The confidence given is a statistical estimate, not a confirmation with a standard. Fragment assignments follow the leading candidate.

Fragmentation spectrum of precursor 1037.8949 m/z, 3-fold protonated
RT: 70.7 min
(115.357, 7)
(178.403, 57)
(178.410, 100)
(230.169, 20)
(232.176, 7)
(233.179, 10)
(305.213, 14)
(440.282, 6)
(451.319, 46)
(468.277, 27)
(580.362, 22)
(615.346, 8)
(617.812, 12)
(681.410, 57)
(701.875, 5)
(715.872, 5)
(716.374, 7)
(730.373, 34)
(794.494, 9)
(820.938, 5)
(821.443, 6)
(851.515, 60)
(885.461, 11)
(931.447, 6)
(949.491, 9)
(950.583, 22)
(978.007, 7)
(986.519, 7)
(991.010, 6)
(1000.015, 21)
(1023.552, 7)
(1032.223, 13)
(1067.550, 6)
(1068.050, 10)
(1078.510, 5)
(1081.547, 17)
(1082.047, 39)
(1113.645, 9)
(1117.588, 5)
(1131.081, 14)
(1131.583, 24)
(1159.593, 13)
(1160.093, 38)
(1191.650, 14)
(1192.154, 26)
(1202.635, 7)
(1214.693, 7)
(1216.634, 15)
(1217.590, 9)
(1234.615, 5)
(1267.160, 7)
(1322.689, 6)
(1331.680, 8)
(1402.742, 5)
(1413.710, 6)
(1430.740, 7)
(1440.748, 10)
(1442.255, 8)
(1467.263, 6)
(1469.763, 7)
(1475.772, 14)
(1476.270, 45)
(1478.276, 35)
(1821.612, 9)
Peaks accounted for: {"851.52": "y5", "681.41": "y3", "451.32": "y1", "1082.05": "b15 2+ isotope", "730.37": "b3", "468.28": "b1", "1192.15": "y18 2+ isotope", "1131.58": "b16 2+ isotope", "950.58": "y6", "580.36": "y2", "1000.02": "b14 2+", "1081.55": "b15 2+", "1131.08": "b16 2+", "305.21": "tag ion", "1191.65": "y18 2+", "1159.59": "b17 2+", "1032.22": "precursor-NH3 3+", "617.81": "b7 2+", "885.46": "b12 2+", "794.49": "y4", "949.49": "b13 2+", "1113.65": "y7", "1217.59": "b7-NH3", "1331.68": "b8", "615.35": "b2", "1430.74": "b9", "1214.69": "y8", "716.37": "b9 2+ isotope", "1413.71": "b9-NH3", "1322.69": "y20 2+", "821.44": "b11 2+ isotope", "991.01": "b14-H2O 2+", "931.45": "b5", "440.28": "a1", "820.94": "b11 2+", "715.87": "b9 2+", "1234.62": "b7", "1402.74": "a9", "1078.51": "b6"}
Candidate sequences:
1. [TMTpro]-YFDNSFRPVPLEQTYVGITEK[TMTpro] (99%)
Molecular formula: C132[13C]14H221N29[15N]4O41 | Calculated mass: 3110.6574 Da | Precursor error: +1.8 ppm | Explained intensity: 58% | Bonds covered: 18 of 20 | Source protein: U5 small nuclear ribonucleoprotein 200 kDa helicase (SNRNP200, O75643) | Observed mass: 3110.663 Da

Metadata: Source organism: Homo sapiens. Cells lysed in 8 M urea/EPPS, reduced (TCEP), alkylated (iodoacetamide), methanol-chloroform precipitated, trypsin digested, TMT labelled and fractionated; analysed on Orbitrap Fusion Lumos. Proteolytic enzyme: trypsin. Fragmentation by HCD; spectra measured on Orbitrap Fusion Lumos.